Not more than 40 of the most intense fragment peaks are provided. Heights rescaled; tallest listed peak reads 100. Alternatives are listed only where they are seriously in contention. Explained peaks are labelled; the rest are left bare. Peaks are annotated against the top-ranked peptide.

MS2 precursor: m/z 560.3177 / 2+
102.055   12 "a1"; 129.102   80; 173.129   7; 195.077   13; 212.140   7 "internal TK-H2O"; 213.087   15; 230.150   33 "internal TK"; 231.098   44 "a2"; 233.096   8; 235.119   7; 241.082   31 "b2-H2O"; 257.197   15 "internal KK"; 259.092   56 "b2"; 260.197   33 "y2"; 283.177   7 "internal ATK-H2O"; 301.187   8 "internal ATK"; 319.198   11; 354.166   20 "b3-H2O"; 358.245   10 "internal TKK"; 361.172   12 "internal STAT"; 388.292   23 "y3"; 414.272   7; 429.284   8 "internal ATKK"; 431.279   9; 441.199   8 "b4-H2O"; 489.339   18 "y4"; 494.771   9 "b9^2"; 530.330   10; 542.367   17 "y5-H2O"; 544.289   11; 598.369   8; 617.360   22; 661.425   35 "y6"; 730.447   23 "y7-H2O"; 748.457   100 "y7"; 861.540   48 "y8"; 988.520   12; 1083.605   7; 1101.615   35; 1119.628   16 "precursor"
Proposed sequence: EELSTATKKL 0.99
Chemical formula: C48H86N12O18
Monoisotopic mass: 1118.6183 Da
Share of listed intensity explained: 70%
Bonds covered: 7 of 9
Species: Homo sapiens
Precursor neutral mass: 1118.621 Da
Stretches of unproven order: T5-A6

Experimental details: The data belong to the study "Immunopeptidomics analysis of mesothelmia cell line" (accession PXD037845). Biological source: Homo sapiens. Note that the peptides were measured with no protease digestion. Which instrument? Orbitrap Fusion.